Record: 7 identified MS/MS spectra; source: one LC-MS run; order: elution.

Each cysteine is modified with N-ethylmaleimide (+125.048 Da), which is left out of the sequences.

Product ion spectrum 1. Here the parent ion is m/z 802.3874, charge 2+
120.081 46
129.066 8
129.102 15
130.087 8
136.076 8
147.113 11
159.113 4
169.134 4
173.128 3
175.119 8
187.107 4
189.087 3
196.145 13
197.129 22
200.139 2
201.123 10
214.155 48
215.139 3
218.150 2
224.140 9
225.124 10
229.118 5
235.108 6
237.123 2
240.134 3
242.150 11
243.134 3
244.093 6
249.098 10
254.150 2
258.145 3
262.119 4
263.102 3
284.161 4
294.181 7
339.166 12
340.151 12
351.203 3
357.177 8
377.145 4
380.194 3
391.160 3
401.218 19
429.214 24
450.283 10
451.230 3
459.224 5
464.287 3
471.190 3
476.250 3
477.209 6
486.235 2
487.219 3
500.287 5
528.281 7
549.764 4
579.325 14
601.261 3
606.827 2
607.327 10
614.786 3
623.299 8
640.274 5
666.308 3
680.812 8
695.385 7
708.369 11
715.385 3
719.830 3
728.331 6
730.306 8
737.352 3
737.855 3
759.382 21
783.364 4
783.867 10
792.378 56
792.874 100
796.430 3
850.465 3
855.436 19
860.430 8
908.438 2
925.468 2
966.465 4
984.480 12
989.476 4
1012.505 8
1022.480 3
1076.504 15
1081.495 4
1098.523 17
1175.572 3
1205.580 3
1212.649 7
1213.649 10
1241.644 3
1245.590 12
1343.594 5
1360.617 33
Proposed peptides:
1. (pyro)-QFGLVSETPPM(ox)AATR - high, 90%
Precursor error: -6.8 ppm
Matched intensity: 21%
Order taken from the database: Q1-L4, P9-T14
Peak assignments:
mz,ion
120.081,imm(F)
175.119,y1
380.194,y7(2+)
401.218,y4-NH3
429.214,b4
486.235,y9-H2O(2+)
500.287,a5
528.281,b5
695.385,y7-CH4SO
759.382,y7
796.430,y8-CH4SO
860.430,y8
925.468,y9-CH4SO
989.476,y9
1012.505,y10-CH4SO
1022.480,b10-NH3
1076.504,y10
1175.572,y11

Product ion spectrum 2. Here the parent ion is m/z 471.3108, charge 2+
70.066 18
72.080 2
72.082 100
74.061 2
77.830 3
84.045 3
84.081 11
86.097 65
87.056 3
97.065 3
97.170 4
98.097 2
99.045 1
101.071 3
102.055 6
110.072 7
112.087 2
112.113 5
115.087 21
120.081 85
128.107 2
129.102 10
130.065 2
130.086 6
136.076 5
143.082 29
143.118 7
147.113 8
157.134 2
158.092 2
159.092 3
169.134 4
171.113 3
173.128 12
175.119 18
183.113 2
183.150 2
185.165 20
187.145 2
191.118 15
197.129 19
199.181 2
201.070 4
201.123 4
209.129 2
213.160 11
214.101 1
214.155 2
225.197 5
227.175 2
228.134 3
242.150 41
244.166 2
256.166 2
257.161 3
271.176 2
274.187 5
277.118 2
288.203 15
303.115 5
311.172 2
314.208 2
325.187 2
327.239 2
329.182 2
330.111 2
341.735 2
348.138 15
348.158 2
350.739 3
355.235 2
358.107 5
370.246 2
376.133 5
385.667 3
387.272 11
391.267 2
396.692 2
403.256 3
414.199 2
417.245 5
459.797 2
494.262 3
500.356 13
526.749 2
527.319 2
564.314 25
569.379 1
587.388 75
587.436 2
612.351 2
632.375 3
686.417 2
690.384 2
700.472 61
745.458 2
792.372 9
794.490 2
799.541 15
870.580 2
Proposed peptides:
1. AAVLSLLVR - very high, 99%
Precursor error: +0.1 ppm
Matched intensity: 59%
Order taken from the database: none
Peak assignments:
mz,ion
72.082,imm(V)
86.097,imm(L/I)
112.087,imm(R-NH3)
115.087,a2
143.082,b2
143.118,internal-AV-CO
158.092,y1-NH3
171.113,internal-AV
173.128,internal-LS-CO
175.119,y1
183.113,internal-LS-H2O
185.165,internal-VL-CO
199.181,internal-LL-CO
201.123,internal-LS
213.160,internal-VL
214.155,a3
227.175,internal-LL
242.150,b3
257.161,y2-NH3
274.187,y2
314.208,internal-LSL
327.239,a4
341.735,y6-H2O(2+)
350.739,y6(2+)
355.235,b4
370.246,y3-NH3
387.272,y3
391.267,y7-H2O(2+)
500.356,y4
569.379,y5-H2O
587.388,y5
700.472,y6
799.541,y7
870.580,y8

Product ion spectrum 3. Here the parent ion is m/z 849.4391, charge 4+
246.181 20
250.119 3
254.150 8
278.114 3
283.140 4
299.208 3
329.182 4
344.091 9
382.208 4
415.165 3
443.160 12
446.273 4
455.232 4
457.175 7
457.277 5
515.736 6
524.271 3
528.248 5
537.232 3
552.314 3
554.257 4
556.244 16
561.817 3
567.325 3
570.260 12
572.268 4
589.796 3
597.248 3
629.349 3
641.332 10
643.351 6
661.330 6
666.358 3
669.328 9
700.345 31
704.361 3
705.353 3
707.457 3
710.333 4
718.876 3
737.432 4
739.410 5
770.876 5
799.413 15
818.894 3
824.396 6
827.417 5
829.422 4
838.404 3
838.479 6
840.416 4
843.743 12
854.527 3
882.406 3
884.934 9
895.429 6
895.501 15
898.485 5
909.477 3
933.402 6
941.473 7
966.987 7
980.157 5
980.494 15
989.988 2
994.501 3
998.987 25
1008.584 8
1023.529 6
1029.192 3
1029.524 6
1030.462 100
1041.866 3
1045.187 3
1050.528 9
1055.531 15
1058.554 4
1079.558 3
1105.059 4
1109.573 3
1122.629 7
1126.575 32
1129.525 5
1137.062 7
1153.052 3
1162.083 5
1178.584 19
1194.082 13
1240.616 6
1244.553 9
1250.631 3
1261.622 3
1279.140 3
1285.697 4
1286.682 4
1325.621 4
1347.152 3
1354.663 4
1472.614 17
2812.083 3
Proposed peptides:
1. GTIGKPGQVGINYLDLDLSKM(ox)PSVAYHYDVK - very high, 99%
Precursor error: -0.2 ppm
Matched intensity: 42%
Order taken from the database: G1-T2, P6-Q8, S19-K20, P22-S23, Y28-D29, V30-K31
Peak assignments:
mz,ion
246.181,y2
254.150,b3-H2O
283.140,internal-PGQ
299.208,internal-IGK
329.182,b4
382.208,internal-PGQV
457.277,b5
524.271,y4
552.314,internal-PGQVGI
561.817,b12(2+)
589.796,y10(2+)
643.351,b13(2+)
661.330,y5
739.410,b8
770.876,y13(2+)
824.396,y6
827.417,y14(2+)
838.479,b9
884.934,y15(2+)
895.429,y7
895.501,b10
909.477,y16-CH4SO(2+)
941.473,y16(2+)
966.987,y17-CH4SO(2+)
980.157,y26(3+)
980.494,y26(3+) M+1
989.988,y17-H2O(2+)
994.501,y8
998.987,y17(2+)
1008.584,b11
1023.529,y18-CH4SO(2+)
1041.866,y28(3+)
1050.528,b29(3+)
1055.531,y18(2+)
1079.558,y29(3+)
1105.059,y19-CH4SO(2+)
1122.629,b12
1137.062,y19(2+)
1162.083,y20-CH4SO(2+)
1178.584,y10
1194.082,y20(2+)
1250.631,y21(2+)
1261.622,y11-CH4SO
1279.140,y22(2+)
1285.697,b13
1325.621,y11
Apparently also in the isolation window: ILCDVPCSGDGTLR, 2+, precursor 849.89. Ions: y4 446.273, b3 455.232, b4 570.260, b5 669.328, y7 705.353, y9 1030.462, y10 1129.525, y11 1244.553, y12 1472.614

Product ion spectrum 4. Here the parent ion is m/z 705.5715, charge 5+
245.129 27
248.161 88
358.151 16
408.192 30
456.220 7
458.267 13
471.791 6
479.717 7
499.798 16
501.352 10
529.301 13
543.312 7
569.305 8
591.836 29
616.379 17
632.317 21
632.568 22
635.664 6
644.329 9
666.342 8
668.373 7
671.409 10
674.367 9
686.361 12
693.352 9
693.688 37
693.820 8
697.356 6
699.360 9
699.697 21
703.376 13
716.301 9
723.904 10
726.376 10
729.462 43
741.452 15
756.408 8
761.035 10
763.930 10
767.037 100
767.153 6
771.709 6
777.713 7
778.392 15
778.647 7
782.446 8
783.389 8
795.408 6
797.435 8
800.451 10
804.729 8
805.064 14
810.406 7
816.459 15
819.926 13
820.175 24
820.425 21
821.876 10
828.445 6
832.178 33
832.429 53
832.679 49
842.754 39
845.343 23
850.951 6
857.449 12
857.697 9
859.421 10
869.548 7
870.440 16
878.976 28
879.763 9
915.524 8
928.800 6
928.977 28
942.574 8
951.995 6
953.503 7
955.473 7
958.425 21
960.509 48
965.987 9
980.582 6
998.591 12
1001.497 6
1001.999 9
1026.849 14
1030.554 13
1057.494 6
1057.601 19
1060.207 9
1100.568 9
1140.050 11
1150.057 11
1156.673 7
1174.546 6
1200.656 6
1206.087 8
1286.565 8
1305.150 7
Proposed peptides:
1. VVSKDVLKEPVEQNCHFVFGIDVLSRPDTK - high, 90%
Precursor error: +0.9 ppm
Matched intensity: 27%
Order taken from the database: V1-D5, V6-L7, V11-H16, G20-I21, S25-D28, T29-K30
Peak assignments:
mz,ion
248.161,y2
456.220,internal-SRPD
458.267,y8(2+)
499.798,b9(2+)
529.301,b5
591.836,y11-H2O(2+)
644.329,b16(3+)
674.367,y12(2+)
693.352,b17(3+)
703.376,y6
723.904,y13(2+)
726.376,b18(3+)
741.452,b7
797.435,y14(2+)
810.406,y20(3+)
816.459,y7
842.754,y21(3+)
857.449,y15-NH3(2+)
869.548,b8
870.440,b22(3+)
915.524,y8
965.987,b16(2+)
980.582,b9-H2O
998.591,b9
1030.554,y9
1200.656,y11
1206.087,y20-H2O(2+)
1305.150,b22(2+)
Apparently also in the isolation window: GHYTEGAELVDNVLDVVRK, 3+, precursor 705.37. Ions: b3 358.151, y4 501.352, y5 616.379, b7 716.301, y6 729.462, b8 845.343, y8 942.574, b9 958.425, b10 1057.494, y9 1057.601, y10 1156.673, b12 1286.565

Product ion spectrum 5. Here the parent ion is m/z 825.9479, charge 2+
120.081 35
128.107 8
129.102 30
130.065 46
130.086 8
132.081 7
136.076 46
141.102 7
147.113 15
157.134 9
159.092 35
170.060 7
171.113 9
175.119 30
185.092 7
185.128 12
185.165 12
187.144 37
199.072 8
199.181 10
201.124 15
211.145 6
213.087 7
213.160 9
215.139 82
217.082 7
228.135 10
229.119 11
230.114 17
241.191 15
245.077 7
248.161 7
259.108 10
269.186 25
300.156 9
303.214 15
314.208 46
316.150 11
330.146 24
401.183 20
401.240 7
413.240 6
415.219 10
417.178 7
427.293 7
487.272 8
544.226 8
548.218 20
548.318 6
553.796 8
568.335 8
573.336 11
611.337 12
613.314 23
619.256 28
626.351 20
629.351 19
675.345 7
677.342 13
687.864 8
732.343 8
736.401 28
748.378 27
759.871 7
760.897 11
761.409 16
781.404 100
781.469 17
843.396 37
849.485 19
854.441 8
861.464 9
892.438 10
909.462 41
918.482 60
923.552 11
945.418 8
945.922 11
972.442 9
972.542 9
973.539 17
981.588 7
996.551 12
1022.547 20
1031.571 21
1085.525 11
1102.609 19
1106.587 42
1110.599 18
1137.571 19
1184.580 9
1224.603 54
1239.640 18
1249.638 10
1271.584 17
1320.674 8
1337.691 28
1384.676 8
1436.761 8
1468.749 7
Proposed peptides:
1. TLVLSDIQPAPICR - very high, 99%
Precursor error: +0.1 ppm
Matched intensity: 32%
Order taken from the database: T1-L2, P9-A10, P11-C13
Peak assignments:
mz,ion
175.119,y1
187.144,a2
215.139,b2
314.208,b3
316.150,internal-LSD
415.219,internal-VLSD
427.293,b4
611.337,b6-H2O
613.314,y4
629.351,b6
781.404,y6
892.438,y7-NH3
909.462,y7
1022.547,y8
1137.571,y9
1224.603,y10
1320.674,y11-NH3
1337.691,y11
1436.761,y12
Apparently also in the isolation window: ALTQENFIYGDLIR, 2+, precursor 826.93. Ions: b2 185.128, y5 573.336, y6 736.401, y7 849.485, y8 996.551, y9 1110.599, y10 1239.640, y12 1468.749

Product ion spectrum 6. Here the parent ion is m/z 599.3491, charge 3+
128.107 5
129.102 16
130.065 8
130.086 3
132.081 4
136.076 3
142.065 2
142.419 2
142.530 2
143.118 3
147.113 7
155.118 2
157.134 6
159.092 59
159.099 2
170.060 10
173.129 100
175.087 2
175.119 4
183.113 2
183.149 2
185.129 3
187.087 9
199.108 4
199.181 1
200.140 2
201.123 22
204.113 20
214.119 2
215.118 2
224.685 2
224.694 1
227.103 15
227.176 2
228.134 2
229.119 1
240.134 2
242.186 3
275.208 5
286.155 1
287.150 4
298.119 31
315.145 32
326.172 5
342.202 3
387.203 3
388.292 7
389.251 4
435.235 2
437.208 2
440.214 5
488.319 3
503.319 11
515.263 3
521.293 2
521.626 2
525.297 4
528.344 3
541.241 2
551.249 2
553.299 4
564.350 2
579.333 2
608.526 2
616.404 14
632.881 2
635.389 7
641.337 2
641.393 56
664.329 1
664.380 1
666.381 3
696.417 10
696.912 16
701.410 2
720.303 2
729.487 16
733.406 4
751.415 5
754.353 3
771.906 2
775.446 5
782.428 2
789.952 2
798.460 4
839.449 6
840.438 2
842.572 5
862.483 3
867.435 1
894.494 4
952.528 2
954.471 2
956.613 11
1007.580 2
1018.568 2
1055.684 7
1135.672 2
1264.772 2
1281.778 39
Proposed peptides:
1. TVWQPEVNILLDLKK - very high, 99%
Precursor error: +0.6 ppm
Matched intensity: 70%
Order taken from the database: T1-V2, P5-E6
Peak assignments:
mz,ion
129.102,y1-H2O
130.086,y1-NH3
147.113,y1
159.092,imm(W)
173.129,a2
183.113,b2-H2O
199.108,internal-PE-CO
199.181,internal-IL-CO
200.140,internal-NI-CO
201.123,b2
214.119,internal-VN
227.103,internal-PE
227.176,internal-IL
228.134,internal-NI
229.119,internal-EV
242.186,internal-LK
275.208,y2
286.155,internal-VW
287.150,internal-WQ-CO
315.145,internal-WQ
326.172,internal-PEV
342.202,internal-LLD
387.203,b3
388.292,y3
440.214,internal-PEVN
503.319,y4
515.263,b4
528.344,y9(2+)
541.241,internal-WQPE
553.299,internal-PEVNI
616.404,y5
632.881,y11-NH3(2+)
641.393,y11(2+)
666.381,internal-PEVNIL
696.417,y12-H2O(2+)
696.912,y12-NH3(2+)
729.487,y6
789.952,y13-NH3(2+)
798.460,y13(2+)
842.572,y7
954.471,b8
956.613,y8
1055.684,y9
1281.778,y11

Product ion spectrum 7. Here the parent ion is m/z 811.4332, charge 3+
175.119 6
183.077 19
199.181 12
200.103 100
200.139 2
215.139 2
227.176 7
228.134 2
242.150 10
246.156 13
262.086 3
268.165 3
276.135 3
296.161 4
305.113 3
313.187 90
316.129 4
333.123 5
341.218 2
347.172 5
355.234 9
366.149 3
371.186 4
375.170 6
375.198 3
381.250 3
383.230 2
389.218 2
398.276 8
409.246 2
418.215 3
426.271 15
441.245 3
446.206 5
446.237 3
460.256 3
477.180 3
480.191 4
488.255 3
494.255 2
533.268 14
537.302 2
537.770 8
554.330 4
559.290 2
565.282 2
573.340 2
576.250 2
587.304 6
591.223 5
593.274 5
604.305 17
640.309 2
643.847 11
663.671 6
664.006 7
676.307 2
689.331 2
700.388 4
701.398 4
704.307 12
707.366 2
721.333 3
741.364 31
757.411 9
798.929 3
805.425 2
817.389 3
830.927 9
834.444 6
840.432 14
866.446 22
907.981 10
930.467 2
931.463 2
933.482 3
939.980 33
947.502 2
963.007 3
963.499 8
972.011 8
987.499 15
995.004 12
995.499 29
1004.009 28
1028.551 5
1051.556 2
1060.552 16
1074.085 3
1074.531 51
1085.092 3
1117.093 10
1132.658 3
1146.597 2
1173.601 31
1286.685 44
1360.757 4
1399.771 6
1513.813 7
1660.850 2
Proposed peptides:
1. AQLIQFAM(ox)NILVSFVHASAEAR - very high, 99%
Precursor error: +3.9 ppm
Matched intensity: 88%
Order taken from the database: A1-Q2
Peak assignments:
mz,ion
175.119,y1
183.077,b2-NH3
199.181,internal-LI-CO
200.103,b2
200.139,internal-NI-CO
227.176,internal-LI
228.134,internal-NI
242.150,internal-QL
246.156,y2
262.086,internal-M(ox)N
276.135,internal-QF
296.161,b3-NH3
313.187,b3
333.123,internal-AM(ox)N
341.218,internal-NIL
347.172,internal-QFA
355.234,internal-QLI
366.149,internal-FAM(ox)
371.186,y7(2+)
375.170,internal-M(ox)NI
375.198,y3
389.218,internal-IQF
398.276,a4
409.246,b4-NH3
426.271,b4
446.206,internal-AM(ox)NI
446.237,y4
460.256,internal-IQFA
480.191,internal-FAM(ox)N
488.255,internal-M(ox)NIL
494.255,y9(2+)
533.268,y5
537.302,b5-NH3
537.770,y10(2+)
554.330,b5
587.304,y11(2+)
604.305,y6
643.847,y12(2+)
700.388,y13(2+)
701.398,b6
707.366,y19(3+)
741.364,y7
757.411,y14(2+)
798.929,y15-CH4SO(2+)
805.425,p-H2O(3+)
830.927,y15(2+)
834.444,y16-CH4SO(2+)
840.432,y8
866.446,y16(2+)
907.981,y17-CH4SO(2+)
931.463,y17-NH3(2+)
939.980,y17(2+)
972.011,y18-CH4SO(2+)
987.499,y9
995.004,y18-H2O(2+)
995.499,y18-NH3(2+)
1004.009,y18(2+)
1028.551,y19-CH4SO(2+)
1051.556,y19-H2O(2+)
1060.552,y19(2+)
1074.531,y10
1085.092,y20-CH4SO(2+)
1117.093,y20(2+)
1146.597,b10
1173.601,y11
1286.685,y12
1399.771,y13
1513.813,y14
1660.850,y15

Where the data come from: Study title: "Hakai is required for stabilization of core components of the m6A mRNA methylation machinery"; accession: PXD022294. The sample analysed here came from Drosophila melanogaster. Sample details: strain: S2R+; material: cells; genotype: control knockdown (lacZ dsRNA). Cleaved with trypsin. Spectra from Q Exactive Plus, fragmentation method HCD.